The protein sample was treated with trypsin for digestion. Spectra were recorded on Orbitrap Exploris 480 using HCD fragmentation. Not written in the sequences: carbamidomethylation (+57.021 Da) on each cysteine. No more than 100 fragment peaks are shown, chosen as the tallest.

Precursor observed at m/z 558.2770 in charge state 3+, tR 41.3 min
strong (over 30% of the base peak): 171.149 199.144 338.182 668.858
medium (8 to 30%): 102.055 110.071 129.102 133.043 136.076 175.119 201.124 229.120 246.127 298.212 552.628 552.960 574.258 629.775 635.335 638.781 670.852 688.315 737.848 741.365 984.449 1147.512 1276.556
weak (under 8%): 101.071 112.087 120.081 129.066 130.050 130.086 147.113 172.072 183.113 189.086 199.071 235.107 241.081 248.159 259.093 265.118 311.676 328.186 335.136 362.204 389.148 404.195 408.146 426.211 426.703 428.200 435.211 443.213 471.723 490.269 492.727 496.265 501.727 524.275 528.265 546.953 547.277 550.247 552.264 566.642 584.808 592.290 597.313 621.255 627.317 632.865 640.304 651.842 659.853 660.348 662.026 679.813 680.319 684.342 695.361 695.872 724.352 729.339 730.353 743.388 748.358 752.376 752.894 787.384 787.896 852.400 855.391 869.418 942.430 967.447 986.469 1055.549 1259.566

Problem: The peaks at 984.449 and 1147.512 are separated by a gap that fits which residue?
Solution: The difference is 163.063, which corresponds to tyrosine (Y), residue mass 163.063.

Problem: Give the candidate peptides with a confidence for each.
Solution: VVVVEYDQGGHQNTK - good

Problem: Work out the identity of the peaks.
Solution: 101.071 is Imm-Q, 102.055 is Imm-E, 110.071 is Imm-H, 129.102 is y1-H2O, 130.086 is y1-NH3, 136.076 is Imm-Y, 147.113 is y1, 171.149 is a2, 199.144 is b2, 201.124 is internal-VE-CO, 229.120 is internal-VE, 248.159 is y2, 298.212 is b3, 328.186 is internal-VVE, 362.204 is y3, 426.211 is y8-H2O^2+, 426.703 is y8-NH3^2+, 435.211 is y8^2+, 492.727 is y9^2+, 574.258 is y10^2+, 592.290 is b11^2+, 627.317 is y5, 629.775 is y11-H2O^2+, 638.781 is y11^2+, 684.342 is y6, 688.315 is y12^2+, 729.339 is y13-NH3^2+, 737.848 is y13^2+, 741.365 is y7, 787.384 is y14^2+, 852.400 is y8-NH3, 869.418 is y8, 984.449 is y9, 1147.512 is y10, 1276.556 is y11

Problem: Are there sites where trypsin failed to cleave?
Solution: Count: 0.

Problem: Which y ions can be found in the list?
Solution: y1, y2, y3, y5, y6, y7, y8, y9, y10, y11, y12, y13 and y14.

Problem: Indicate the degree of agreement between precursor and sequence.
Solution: Calculated m/z 558.2812 implies an error of -7.5 ppm.

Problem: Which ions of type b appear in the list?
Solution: b2, b3 and b11.